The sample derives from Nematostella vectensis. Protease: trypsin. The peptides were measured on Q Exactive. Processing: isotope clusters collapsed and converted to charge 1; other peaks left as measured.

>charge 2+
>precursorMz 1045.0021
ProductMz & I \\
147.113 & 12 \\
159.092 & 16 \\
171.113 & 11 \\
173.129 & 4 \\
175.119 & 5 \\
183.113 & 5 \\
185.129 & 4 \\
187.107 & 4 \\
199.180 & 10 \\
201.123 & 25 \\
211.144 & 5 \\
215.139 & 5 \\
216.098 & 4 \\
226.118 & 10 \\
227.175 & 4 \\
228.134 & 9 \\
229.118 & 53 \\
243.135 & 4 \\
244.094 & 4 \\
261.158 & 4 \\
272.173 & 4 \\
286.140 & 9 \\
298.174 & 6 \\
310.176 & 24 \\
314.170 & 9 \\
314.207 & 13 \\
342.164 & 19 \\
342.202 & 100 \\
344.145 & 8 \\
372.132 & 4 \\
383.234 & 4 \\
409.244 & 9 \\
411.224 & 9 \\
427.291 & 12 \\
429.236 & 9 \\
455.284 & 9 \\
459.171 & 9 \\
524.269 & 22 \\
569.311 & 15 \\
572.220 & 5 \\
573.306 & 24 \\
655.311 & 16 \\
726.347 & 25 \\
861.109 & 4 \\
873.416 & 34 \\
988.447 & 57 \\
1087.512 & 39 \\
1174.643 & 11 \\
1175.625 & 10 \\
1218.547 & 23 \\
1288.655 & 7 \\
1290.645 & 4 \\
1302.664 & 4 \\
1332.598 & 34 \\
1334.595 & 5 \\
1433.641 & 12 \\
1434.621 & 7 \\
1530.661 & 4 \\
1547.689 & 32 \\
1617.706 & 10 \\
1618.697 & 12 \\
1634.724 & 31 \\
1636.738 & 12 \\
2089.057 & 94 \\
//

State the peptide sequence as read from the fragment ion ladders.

For the precursor at m/z 1045.0021 in charge state 2+, the neutral mass is 2087.990 Da.

Reading the y ions from the C-terminus, with water plus a proton (19.018) as the start:
y1 147.113: +128.095 = K
y2 310.176: +163.063 = Y
y3 409.244: +99.068 = V
y4 524.269: +115.025 = D
y5 655.311: +131.042 = M
y6 726.347: +71.036 = A
y7 873.416: +147.069 = F
y8 988.447: +115.031 = D
y9 1087.512: +99.065 = V
y10 1218.547: +131.035 = M
y11 1332.598: +114.051 = N
y12 1433.641: +101.043 = T
y13 1547.689: +114.048 = N
y14 1634.724: +87.035 = S
Gap from the last y ion to MH+: 454.27 = a stretch that the mass alone does not identify

The b-ion series, read from the N-terminus, with a start of 1.007 (one proton):
b2 229.118: +228.111 = tentatively D + L/I, or E + V, or M + P, order unknown
b3 342.202: +113.084 = L/I
b4 455.284: +113.082 = L/I

Putting the steps together: <gap 228.111>LLSNTNMVDFAMDVYK. This is not a full sequence. L = Leu or Ile.

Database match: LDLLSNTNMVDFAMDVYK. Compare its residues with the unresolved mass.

LD accounts for the 228.111 gap (calc. 228.111).
The peptide's calculated mass is 2087.991 Da.

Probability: 99%
Interpreted peaks:
- 342.202: b3
- 988.447: y8
- 229.118: b2
- 1087.512: y9
- 873.416: y7
- 1332.598: y11
- 1547.689: y13
- 1634.724: y14
- 201.123: a2
- 726.347: y6
- 310.176: y2
- 1218.547: y10
- 524.269: y4
- 655.311: y5
- 314.207: a3
- 147.113: y1
- 427.291: a4
- 1433.641: y12
- 1618.697: y14-NH3 isotope
- 1617.706: y14-NH3
- 199.180: LL-CO internal
- 409.244: y3
- 429.236: DLLS internal
- 455.284: b4
- 227.175: LL internal
- 1530.661: y13-NH3
- 216.098: NT internal